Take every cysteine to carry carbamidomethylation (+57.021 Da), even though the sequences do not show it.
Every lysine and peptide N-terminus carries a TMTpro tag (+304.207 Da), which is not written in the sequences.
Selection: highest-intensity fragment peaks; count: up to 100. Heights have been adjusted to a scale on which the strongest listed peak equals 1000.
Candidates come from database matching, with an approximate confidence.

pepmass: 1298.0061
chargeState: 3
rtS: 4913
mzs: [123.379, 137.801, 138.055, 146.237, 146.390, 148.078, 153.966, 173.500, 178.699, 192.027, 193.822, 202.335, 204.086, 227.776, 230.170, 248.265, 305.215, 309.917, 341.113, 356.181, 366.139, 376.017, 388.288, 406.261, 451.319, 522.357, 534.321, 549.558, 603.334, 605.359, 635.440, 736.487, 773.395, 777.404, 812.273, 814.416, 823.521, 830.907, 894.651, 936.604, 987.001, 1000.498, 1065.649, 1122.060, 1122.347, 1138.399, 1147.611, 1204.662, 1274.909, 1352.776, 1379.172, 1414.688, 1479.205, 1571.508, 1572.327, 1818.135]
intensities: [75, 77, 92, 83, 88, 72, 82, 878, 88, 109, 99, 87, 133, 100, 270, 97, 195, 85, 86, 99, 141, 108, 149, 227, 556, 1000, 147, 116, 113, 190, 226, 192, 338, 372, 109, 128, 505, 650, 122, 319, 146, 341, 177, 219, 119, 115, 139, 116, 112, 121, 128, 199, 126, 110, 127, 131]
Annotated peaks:
- 305.215: tag ion
- 406.261: b(1)
- 451.319: y(1)
- 522.357: y(2)
- 534.321: b(3)
- 605.359: b(4)
- 635.440: y(3)
- 736.487: y(4)
- 773.395: b(13) 2+
- 777.404: b(6)
- 823.521: y(5)
- 830.907: b(14) 2+
- 936.604: y(6)
- 1000.498: b(17) 2+
- 1065.649: y(7)
- 1204.662: b(10)
Proposed peptide: TGAAGDSLARPEDDLPEIENGQGSAAEISTIAK
Confidence: 90%
Alternative assignments: nothing close
Modified residues: only the fixed ones | Mass error: -0.8 ppm | Share of listed intensity explained: 50% | Backbone bonds with an ion: 15 of 32 | Observed mass: 3890.996 Da | Order not shown by the fragments: G2-A3, G5-D6, S7-R10, P11-D13, L15-E17, I18-A26

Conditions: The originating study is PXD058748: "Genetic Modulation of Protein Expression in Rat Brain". Taxon: Rattus norvegicus. Sample details: material: whole brain. Digestion was done with trypsin. The instrument was Orbitrap Fusion, and the fragmentation method was HCD.